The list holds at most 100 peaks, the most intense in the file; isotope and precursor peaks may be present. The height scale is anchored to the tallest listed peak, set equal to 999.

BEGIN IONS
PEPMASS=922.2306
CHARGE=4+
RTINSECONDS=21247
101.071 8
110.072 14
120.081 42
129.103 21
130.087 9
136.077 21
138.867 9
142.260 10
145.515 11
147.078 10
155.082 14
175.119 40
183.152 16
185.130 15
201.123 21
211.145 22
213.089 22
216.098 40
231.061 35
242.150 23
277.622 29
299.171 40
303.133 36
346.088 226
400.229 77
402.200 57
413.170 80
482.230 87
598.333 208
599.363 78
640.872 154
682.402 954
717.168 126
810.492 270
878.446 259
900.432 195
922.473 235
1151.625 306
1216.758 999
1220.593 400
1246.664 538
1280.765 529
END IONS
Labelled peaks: imm Q (101.071), imm F (120.081), y1 (175.119), b2 (231.061), internal LGQ (299.171), internal SSQ (303.133), b3 (346.088), y4 (400.229), internal VSSQ (402.200), internal PLM(ox)LK (599.363), y12²⁺ (640.872), y7 (682.402), y8 (810.492), y12-CH4SO (1216.758), y12 (1280.765)
Candidate peptides:
1) DDDFLGGAEC(cam)SLGQIVSSQVLTLPLM(ox)LKPGKPAGR [possible, 60%]
Measured neutral mass: 3684.893 Da

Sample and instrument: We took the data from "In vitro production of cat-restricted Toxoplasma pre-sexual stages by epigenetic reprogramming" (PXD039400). The study covers Homo sapiens and Toxoplasma gondii RH. Sample details: strain: RH AP2XII-1 mAID / AP2XI-2 mAID; material: infected human foreskin fibroblast cells; genotype: AP2XII-1 and AP2XI-2 conditional double knockdown (auxin-inducible degron); treatment: indole-3-acetic acid (AP2 depletion); time: 48 h; medium: DMEM with 10% fetal bovine serum. The protease here was trypsin. The mass spectrometer was Q Exactive HF.